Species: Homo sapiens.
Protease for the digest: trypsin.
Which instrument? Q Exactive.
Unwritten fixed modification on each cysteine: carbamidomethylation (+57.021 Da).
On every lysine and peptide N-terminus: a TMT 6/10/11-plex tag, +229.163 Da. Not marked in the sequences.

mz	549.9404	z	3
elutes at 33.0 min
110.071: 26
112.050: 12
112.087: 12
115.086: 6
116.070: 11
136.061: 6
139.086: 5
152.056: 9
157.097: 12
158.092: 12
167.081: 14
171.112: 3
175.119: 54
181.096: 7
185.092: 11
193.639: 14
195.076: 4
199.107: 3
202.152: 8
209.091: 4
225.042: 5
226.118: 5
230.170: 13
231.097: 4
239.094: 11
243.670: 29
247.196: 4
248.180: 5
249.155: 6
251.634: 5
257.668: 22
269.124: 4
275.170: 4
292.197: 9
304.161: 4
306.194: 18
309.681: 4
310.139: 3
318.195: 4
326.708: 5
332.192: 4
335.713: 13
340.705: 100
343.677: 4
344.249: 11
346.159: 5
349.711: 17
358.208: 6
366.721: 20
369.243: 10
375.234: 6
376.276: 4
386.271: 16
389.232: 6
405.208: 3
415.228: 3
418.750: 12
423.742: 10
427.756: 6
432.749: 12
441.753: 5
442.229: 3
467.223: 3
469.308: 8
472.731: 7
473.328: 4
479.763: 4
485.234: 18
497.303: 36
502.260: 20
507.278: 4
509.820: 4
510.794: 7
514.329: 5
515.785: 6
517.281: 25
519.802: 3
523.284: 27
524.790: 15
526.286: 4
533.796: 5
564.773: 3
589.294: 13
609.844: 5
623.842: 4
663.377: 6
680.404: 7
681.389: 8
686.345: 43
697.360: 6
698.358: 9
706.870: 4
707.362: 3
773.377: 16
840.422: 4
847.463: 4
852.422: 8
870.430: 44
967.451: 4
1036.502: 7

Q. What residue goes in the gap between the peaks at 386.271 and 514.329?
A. It works out to 128.058, which fits glutamine (Q) (residue mass 128.059).

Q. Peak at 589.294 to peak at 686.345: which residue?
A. The spacing of 97.051 matches proline (P), whose residue mass is 97.053.

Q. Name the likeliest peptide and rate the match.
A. RQPS[Phospho]PSPSPTER - 99%

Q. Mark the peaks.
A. 340.71 is b4-H3PO4 2+, 175.12 is y1, 870.43 is y8, 686.35 is y6, 497.30 is b2-NH3, 517.28 is p-H3PO4 3+, 257.67 is b2 2+, 502.26 is y4, 306.19 is b3 2+, 485.23 is y4-NH3, 386.27 is b1, 773.38 is y7, 524.79 is b8-H3PO4 2+, 193.64 is b1 2+, 167.08 is int. PS-H2O, 589.29 is y5, 230.17 is whole tag, 112.09 is imm. R-NH3, 432.75 is b6-H3PO4 2+, 157.10 is int. PS-CO, 158.09 is y1-NH3, 185.09 is int. PS, 852.42 is y8-H2O, 680.40 is b4-H3PO4, 472.73 is b6-H2O 2+, 181.10 is int. PT-H2O, 1036.50 is y10-H3PO4, 249.16 is b2-NH3 2+, 389.23 is b5-H3PO4 2+, 226.12 is int. QP, 251.63 is y4 2+, 514.33 is b2, 304.16 is y2, 623.84 is b10-H3PO4 2+, 231.10 is int. TE, 343.68 is y6 2+, 199.11 is int. PT, 171.11 is int. PT-CO, 564.77 is b8-H2O 2+, 405.21 is y3

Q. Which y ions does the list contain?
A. y1, y2, y3, y4, y5, y6, y7 and y8.

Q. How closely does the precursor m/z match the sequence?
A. We calculate m/z 549.9400, so the error is +0.8 ppm.

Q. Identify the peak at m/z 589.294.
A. The peak at m/z 589.294 is assigned to y5, which represents the last 5 residues (SPTER), charge 1+.

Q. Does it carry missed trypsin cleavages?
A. 1; cleavage was missed after R1.